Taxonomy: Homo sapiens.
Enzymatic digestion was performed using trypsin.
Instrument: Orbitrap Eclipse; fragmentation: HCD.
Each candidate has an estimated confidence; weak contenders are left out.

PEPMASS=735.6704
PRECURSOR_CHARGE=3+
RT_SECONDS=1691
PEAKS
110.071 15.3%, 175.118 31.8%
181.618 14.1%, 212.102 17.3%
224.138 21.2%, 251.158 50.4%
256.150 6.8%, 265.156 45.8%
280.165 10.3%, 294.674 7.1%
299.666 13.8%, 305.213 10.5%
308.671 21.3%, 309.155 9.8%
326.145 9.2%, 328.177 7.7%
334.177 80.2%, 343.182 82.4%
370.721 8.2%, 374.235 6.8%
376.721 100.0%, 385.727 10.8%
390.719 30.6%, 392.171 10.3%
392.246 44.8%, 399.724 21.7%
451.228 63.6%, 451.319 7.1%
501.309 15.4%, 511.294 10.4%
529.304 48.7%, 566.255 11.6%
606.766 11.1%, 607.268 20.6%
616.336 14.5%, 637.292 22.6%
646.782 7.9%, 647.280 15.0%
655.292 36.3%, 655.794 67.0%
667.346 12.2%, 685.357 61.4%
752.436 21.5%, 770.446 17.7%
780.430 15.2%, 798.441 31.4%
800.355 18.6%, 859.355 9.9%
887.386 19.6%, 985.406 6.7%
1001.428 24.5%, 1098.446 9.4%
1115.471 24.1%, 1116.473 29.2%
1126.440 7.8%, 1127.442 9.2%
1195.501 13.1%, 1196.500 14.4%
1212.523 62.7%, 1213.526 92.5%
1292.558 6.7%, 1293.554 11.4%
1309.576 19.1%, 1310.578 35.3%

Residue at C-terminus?
Arginine (R).

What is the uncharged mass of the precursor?
2203.989 Da; that is (m/z − 1.00728) times 3.

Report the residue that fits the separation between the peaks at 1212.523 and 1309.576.
The separation is 97.053, consistent with proline (P) at residue mass 97.053.

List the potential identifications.
* (tmtpro)-SHSS(ph)LPPNNSYADFER 0.95

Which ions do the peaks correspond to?
y1 175.12; y3 451.23; y4 566.26; y5 637.29; y6 800.36; y7 887.39; y8 1001.43; y9 1115.47; y10 1212.52; y10++ 606.77; y11 1309.58; y11++ 655.29; b1 392.25; b2 529.30; b2++ 265.16; b3 616.34; b3++ 308.67; b4++ 392.17; y9-NH3 1098.45; y10-NH3 1195.50; y11-NH3 1292.56; y11-NH3++ 646.78; b2-H2O 511.29; b2-H2O++ 256.15; b3-H2O++ 299.67; b4-H3PO4 685.36; b4-H3PO4++ 343.18; b5-H3PO4 798.44; b5-H3PO4++ 399.72; a2 501.31; int. PN 212.10; int. PPN 309.16; int. PNN 326.15; int. PNNSYA 647.28; imm(H) 110.07; whole tag 305.21; y9 13C 1116.47; y10-NH3 13C 1196.50; y10 13C 1213.53

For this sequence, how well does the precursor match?
By calculation the m/z is 735.6693, which means an error of +1.5 ppm.